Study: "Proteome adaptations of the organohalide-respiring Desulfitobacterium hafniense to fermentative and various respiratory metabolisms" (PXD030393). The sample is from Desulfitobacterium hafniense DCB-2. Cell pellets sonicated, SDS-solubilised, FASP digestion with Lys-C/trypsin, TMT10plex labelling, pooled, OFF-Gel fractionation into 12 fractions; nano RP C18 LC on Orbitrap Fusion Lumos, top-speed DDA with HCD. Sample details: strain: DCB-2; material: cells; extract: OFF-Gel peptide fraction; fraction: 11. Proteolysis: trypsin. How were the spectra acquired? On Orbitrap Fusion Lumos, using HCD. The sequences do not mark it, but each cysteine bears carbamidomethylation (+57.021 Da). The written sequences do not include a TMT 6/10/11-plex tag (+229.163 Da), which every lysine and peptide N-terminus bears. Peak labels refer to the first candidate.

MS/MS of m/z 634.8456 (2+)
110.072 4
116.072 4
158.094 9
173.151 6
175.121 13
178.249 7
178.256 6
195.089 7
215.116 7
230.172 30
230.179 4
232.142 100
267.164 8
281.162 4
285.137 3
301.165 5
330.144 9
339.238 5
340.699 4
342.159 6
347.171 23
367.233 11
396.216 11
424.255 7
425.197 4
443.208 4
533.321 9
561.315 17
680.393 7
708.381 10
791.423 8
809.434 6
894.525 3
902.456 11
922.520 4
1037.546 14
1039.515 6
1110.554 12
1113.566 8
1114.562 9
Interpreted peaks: 110.072 (H immonium), 158.094 (y1-NH3), 175.121 (y1), 195.089 (internal GH), 215.116 (y2-NH3), 230.172 (cleaved tag), 232.142 (y2), 285.137 (internal HF), 330.144 (y3-NH3), 339.238 (a1), 342.159 (internal GHF), 347.171 (y3), 367.233 (b1), 396.216 (b5-H2O++), 424.255 (b2), 443.208 (internal GHFT), 533.321 (a3), 561.315 (b3), 680.393 (a4), 708.381 (b4), 791.423 (b5-H2O), 809.434 (b5), 894.525 (a6), 902.456 (y8), 922.520 (b6), 1037.546 (b7)
Putative peptide: HGHFTIN[Deamidated]GR
Conf.: 0.99
Monoisotopic mass: 1267.6625 Da
Precursor mass error: +11.2 ppm
Backbone bonds with an ion: 8 of 8
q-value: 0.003
Protein match: Small ribosomal subunit protein uS4 (rpsD, B8G1Z3)
Observed mass: 1267.677 Da